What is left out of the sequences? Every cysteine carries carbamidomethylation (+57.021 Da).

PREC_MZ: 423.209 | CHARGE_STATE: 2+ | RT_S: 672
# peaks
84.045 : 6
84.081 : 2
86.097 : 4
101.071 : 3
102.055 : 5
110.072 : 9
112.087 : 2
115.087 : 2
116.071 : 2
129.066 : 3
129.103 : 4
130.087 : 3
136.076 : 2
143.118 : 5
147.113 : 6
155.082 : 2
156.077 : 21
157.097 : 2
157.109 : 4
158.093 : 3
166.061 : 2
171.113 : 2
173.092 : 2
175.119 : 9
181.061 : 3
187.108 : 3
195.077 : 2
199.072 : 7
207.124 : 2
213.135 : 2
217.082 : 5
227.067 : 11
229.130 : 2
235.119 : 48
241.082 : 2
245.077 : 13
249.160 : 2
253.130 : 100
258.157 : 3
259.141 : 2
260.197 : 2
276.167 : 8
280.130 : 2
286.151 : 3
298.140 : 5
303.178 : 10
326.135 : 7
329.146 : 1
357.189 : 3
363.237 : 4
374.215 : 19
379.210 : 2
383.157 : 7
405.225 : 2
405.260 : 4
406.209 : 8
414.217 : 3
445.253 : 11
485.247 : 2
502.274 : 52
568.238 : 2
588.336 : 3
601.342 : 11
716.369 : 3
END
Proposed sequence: EDVGAAGAR (0.99)
PTMs: none
Theoretical neutral mass: 844.4039 Da
Backbone bonds with an ion: 7 of 8
Protein's organism: Homo sapiens
Measured neutral mass: 844.403 Da
Residues the ladder does not order: G7-A8
Fragment assignments: 84.045 -> immonium E-H2O, 102.055 -> a1, 112.087 -> immonium R-NH3, 157.109 -> y1-H2O, 158.093 -> y1-NH3, 175.119 -> y1, 217.082 -> a2, 227.067 -> b2-H2O, 229.130 -> y2-NH3, 245.077 -> b2, 286.151 -> y3-NH3, 303.178 -> y3, 326.135 -> b3-H2O, 357.189 -> y4-NH3, 374.215 -> y4, 383.157 -> b4-H2O, 445.253 -> y5, 485.247 -> y6-NH3, 502.274 -> y6, 601.342 -> y7, 716.369 -> y8

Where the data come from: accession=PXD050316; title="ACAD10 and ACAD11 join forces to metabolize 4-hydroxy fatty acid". This sample is of Homo sapiens origin. Conditions of this sample: material: cell lysate affinity pull-down; extract: anti-HA pull-down. Proteins were proteolysed with trypsin. These are HCD spectra acquired on Orbitrap Fusion Lumos.